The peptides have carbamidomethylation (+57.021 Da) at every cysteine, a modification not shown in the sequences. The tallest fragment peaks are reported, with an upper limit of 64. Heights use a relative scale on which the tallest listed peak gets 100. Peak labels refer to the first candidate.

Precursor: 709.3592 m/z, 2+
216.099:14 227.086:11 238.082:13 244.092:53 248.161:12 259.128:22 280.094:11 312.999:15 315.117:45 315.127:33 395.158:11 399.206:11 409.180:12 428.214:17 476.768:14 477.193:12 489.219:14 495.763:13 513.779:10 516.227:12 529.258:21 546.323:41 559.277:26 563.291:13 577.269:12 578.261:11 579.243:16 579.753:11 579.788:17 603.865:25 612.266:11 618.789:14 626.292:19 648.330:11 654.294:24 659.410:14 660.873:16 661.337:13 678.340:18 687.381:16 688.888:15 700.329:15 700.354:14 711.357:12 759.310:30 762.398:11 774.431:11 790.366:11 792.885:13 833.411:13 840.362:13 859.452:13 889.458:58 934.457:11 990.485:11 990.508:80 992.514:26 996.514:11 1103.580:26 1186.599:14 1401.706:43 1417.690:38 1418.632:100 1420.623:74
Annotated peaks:
248.161: y2 +TK
546.323: y5 +NAL
659.410: y6 +I
774.431: y7 +D
889.458: y8 +N[+0.9840]
990.508: y9 +T
495.763: y9 2+
1103.580: y10 +L
244.092: b2 +NE
315.127: b3 +A
428.214: b4 +L
529.258: b5 +T
759.310: b7 +N[+0.9840]D
216.099: a2
700.354: parent-H2O 2+
Sequence: NEALTN[+0.9840]DINALTK (very high, 99%)
Mods: deamidation on N6 | Elemental formula: C59H100N16O24 | Theoretical neutral mass: 1416.7096 Da | Explained intensity: 32% | Cleavages seen: 8 of 12 | Protein: Uncharacterized protein (Amuc_1229, B2URG9) | Observed mass: 1416.704 Da

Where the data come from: The origin of the sample is Akkermansia muciniphila ATCC BAA-835. The sample: strain: ATCC BAA-835; treatment: monoculture; medium: BHI base medium; material: cell pellet; time: 24 h. The digestion used trypsin. Instrument for these spectra: timsTOF Pro.